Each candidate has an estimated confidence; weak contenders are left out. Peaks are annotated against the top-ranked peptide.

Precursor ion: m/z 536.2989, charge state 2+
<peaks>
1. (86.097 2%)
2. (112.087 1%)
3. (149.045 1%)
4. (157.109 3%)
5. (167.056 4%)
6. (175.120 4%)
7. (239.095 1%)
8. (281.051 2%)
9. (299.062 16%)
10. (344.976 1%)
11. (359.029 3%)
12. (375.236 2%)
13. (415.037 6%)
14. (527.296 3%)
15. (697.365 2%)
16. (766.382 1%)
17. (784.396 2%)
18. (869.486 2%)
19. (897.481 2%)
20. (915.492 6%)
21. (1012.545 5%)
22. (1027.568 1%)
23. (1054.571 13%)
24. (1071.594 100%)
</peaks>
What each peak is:
- 175.120: y1 +R
- 375.236: y3 +SL
- 915.492: y9
- 697.365: b7
- 784.396: b8 +S
- 897.481: b9 +L
- 157.109: y1-H2O
- 766.382: b8-H2O
- 869.486: a9
- 527.296: p-H2O++
- 1071.594: p
- 86.097: immonium L/I
- 112.087: immonium R-NH3
Sequences that fit:
  RPTGGVESLR, probability 90%
PTMs: none | Elemental formula: C44H78N16O15 | Calculated mass: 1070.5833 Da | Mass error: -0.0 ppm | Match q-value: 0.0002 | Measured neutral mass: 1070.583 Da

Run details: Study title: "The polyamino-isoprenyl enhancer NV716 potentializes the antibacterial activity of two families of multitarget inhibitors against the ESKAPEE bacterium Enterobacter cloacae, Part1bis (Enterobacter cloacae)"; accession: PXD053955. The sample comes from Enterobacter cloacae. Conditions of this sample: strain: ATCC 23355; material: cell lysate; extract: streptavidin enrichment of click-labelled proteins. For digestion, trypsin was used. Instrument used: Q Exactive Plus. Fragments with a clear isotope pattern were recalculated as singly charged ions.